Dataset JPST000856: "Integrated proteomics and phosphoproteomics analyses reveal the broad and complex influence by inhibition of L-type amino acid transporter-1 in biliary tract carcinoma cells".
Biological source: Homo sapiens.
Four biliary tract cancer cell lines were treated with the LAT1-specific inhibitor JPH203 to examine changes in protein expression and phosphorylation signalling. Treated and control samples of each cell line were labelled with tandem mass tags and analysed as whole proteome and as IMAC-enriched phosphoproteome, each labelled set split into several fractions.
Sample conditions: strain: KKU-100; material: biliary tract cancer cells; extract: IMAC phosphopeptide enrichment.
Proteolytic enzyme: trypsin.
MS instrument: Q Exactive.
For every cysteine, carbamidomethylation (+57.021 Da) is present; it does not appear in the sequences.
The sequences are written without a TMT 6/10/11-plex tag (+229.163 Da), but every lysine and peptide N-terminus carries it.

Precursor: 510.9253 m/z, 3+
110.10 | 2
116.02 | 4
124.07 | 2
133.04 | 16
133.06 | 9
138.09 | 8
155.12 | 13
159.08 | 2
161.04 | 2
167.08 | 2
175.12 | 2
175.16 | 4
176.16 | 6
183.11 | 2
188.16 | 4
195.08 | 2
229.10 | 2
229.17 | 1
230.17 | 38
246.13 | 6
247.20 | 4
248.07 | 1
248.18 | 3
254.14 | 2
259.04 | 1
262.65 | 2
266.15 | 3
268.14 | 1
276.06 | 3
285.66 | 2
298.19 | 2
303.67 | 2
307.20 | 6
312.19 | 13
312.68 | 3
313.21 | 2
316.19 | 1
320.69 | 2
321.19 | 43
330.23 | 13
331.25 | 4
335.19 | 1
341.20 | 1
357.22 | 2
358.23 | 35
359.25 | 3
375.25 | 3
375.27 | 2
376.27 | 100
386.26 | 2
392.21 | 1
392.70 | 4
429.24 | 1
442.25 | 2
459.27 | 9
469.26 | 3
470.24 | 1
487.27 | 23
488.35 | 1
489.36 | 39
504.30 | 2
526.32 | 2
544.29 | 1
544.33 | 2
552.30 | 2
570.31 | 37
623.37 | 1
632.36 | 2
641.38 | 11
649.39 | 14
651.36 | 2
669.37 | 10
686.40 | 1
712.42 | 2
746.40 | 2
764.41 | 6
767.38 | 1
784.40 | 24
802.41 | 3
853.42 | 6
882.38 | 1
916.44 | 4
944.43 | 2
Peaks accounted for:
ion	m/z
y(1)	376.27
y(2)	489.36
y(3)	649.39
y(4)	764.41
b(1)	358.23
b(2)	487.27
b(5)	882.38
y(1)-NH3	359.25
y(3)-NH3	632.36
y(4)-H2O	746.40
b(2)-H2O	469.26
b(2)-NH3	470.24
b(3)-H3PO4	570.31
b(4)-H3PO4	669.37
b(5)-H3PO4	784.40
b(6)-H3PO4	944.43
a(1)	330.23
a(2)	459.27
int DC-CO	248.07
int DC	276.06
imm(C(cam))	133.04
intact tag	230.17
Interpretation: QET(+79.97)VDCLK, secure
Modifications: phosphorylation on T3
Chemical formula: C56[13C]8H110N13[15N]2O23PS
Mass error: -1.7 ppm
Cleavages seen: 6 of 7
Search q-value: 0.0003